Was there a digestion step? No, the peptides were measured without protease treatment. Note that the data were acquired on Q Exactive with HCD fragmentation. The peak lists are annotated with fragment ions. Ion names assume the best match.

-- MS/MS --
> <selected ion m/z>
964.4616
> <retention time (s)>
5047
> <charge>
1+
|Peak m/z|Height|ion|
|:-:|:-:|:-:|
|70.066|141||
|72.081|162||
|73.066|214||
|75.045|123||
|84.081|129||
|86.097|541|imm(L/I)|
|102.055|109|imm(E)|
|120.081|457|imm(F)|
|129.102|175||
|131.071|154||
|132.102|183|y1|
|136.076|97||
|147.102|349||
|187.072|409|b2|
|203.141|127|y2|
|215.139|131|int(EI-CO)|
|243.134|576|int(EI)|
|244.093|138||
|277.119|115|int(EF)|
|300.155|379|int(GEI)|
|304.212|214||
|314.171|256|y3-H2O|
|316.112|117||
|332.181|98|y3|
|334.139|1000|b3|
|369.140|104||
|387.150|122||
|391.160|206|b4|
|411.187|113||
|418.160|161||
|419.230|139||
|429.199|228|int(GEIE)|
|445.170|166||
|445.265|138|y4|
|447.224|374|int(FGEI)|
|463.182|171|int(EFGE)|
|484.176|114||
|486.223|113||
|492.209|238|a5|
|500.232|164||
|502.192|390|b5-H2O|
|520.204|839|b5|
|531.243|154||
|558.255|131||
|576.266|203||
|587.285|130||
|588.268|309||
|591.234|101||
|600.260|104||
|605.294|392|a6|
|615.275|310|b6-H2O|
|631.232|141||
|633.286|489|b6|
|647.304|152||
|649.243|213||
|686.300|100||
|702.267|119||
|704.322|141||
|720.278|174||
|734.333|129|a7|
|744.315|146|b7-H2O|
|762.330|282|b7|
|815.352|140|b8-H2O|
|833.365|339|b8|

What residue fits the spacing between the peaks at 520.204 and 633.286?
That is a gap of 113.082, so it matches leucine or isoleucine (L/I) (residue mass 113.084).

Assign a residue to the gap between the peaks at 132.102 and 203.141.
The observed gap, 71.039, agrees with the residue mass of alanine (A), 71.037.

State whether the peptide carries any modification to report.
Negative.

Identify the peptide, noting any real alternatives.
GEFGEIEAI
Confidence: 99%

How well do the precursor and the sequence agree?
The m/z should be 964.4622 in theory, so the error is -0.6 ppm.

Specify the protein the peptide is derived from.
Heterogeneous nuclear ribonucleoprotein A/B (HNRNPAB, Q99729), residues 175 to 183.